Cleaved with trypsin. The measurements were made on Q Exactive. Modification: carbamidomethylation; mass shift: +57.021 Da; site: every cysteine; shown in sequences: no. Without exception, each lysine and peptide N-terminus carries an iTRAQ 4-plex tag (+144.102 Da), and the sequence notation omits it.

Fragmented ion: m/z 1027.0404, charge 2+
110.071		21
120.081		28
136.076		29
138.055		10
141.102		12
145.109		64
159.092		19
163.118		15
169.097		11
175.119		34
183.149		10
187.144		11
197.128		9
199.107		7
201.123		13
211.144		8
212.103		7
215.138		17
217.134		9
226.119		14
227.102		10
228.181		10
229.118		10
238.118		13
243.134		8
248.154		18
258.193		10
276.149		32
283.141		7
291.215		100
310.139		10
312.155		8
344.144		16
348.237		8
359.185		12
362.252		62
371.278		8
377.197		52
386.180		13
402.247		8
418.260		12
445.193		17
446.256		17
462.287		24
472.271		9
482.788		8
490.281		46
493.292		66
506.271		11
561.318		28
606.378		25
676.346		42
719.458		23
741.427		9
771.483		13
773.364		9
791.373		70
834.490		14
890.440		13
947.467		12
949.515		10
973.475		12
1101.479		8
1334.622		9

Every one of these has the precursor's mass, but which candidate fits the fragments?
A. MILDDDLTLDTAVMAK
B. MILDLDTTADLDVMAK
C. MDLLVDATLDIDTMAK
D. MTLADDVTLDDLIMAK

The answer is D. Matching b and y ions: 4 for A, 4 for B, 4 for C and 15 for D.

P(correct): 0.99
Ions assigned:
145.109 whole tag
187.144 internal-TL-CO
197.128 internal-TL-H2O
201.123 internal-VT
215.138 internal-TL
229.118 internal-LD
248.154 a1
276.149 b1
291.215 y1
344.144 internal-LDD
359.185 b2-H2O
362.252 y2
377.197 b2
445.193 internal-TLDD
462.287 a3
472.271 b3-H2O
490.281 b3
493.292 y3
561.318 b4
606.378 y4
676.346 b5
719.458 y5
773.364 b6-H2O
791.373 b6
834.490 y6
890.440 b7
949.515 y7
973.475 b8-H2O
1334.622 b11